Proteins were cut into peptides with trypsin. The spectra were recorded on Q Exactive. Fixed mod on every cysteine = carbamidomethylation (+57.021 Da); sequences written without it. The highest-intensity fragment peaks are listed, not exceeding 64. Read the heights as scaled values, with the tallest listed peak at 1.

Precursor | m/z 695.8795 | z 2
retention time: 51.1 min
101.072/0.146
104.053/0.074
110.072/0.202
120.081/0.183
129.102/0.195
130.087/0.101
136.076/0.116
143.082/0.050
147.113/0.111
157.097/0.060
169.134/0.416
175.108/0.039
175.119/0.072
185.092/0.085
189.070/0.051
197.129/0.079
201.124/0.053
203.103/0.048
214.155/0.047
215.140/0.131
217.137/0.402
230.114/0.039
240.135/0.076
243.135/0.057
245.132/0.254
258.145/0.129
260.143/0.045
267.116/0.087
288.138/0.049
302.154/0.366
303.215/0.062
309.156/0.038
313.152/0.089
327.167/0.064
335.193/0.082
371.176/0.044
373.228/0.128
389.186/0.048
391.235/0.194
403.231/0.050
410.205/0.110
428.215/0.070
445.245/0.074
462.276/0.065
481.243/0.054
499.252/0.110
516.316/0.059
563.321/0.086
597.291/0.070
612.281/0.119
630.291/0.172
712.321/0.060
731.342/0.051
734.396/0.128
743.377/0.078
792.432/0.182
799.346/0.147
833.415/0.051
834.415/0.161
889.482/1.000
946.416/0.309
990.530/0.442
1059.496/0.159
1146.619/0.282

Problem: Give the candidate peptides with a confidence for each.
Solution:
1. LMGVTPGTATAMIK (0.99)

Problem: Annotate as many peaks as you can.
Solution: 104.053 (Imm-M) | 129.102 (y1-H2O+) | 130.087 (y1-NH3+) | 147.113 (y1+) | 157.097 (int. GV) | 189.070 (int. MG) | 201.124 (int. VT) | 217.137 (a2+) | 230.114 (int. GTA) | 240.135 (int. GVT-H2O) | 245.132 (b2+) | 258.145 (int. GVT) | 288.138 (int. MGV) | 302.154 (b3+) | 327.167 (int. PGTA) | 373.228 (y3-H2O+) | 389.186 (int. MGVT) | 391.235 (y3+) | 428.215 (int. PGTAT) | 445.245 (y9++) | 462.276 (y4+) | 499.252 (int. PGTATA) | 563.321 (y5+) | 792.432 (y8+) | 889.482 (y9+) | 990.530 (y10+) | 1146.619 (y12+)
Another precursor seems to contribute: TTQIFSDFDTSK, 2+, precursor 695.33. Ions: 203.103 (b2+) | 335.193 (y3+) | 597.291 (y5+) | 799.346 (y7+) | 946.416 (y8+) | 1059.496 (y9+)